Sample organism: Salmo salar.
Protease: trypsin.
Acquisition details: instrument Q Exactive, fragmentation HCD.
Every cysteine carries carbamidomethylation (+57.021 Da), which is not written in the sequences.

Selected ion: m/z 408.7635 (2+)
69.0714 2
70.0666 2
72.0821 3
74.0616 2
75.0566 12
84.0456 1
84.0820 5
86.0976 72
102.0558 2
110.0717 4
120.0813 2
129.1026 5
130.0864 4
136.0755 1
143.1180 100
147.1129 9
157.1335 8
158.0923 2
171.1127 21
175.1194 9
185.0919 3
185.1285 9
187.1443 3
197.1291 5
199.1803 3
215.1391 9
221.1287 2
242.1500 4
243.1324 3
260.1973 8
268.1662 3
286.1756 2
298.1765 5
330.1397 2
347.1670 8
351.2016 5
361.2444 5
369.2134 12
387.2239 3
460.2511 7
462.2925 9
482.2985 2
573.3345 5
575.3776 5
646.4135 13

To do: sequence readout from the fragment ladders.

Precursor record: m/z 408.7635 | charge 2+ | neutral mass 815.512 Da.

Starting from water plus a proton (19.018), the y series reads from the C-terminus:
y1 147.1129: +128.0951 = K
y2 260.1973: +113.0844 = L/I
y3 361.2444: +101.0471 = T
y4 462.2925: +101.0481 = T
y5 575.3776: +113.0851 = L/I
y6 646.4135: +71.0359 = A
Difference between MH+ and the last y ion: 170.11 = perhaps A + V, or G + L/I (order unknown)

b ions in order from the N-terminus, measured from a proton (1.007):
b2 171.1127: +170.1054 = perhaps A + V, or G + L/I (order unknown)
b3 242.1500: +71.0373 = A

Together the steps give <170.1054>ALTTLK, with each open stretch written as its mass. I and L are not distinguished.

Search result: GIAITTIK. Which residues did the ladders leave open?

Gap 170.1054 -> GI (170.106)
Peptide mass: 815.512 Da (calculated).

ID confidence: 0.99
Matched peaks: y1 +K (147.1129), y2 +I (260.1973), y3 +T (361.2444), y4 +T (462.2925), y5 +I (575.3776), y6 +A (646.4135), b2 +GI (171.1127), b3 +A (242.1500), y1-H2O (129.1026), y1-NH3 (130.0864), a2 (143.1180), internal-IA-CO (157.1335), internal-IA (185.1285), internal-IT-CO (187.1443), internal-IT-H2O (197.1291), internal-IT (215.1391), internal-AIT-H2O (268.1662), internal-AIT (286.1756), internal-AITT (387.2239), immonium K-NH3 (84.0820), immonium L/I (86.0976)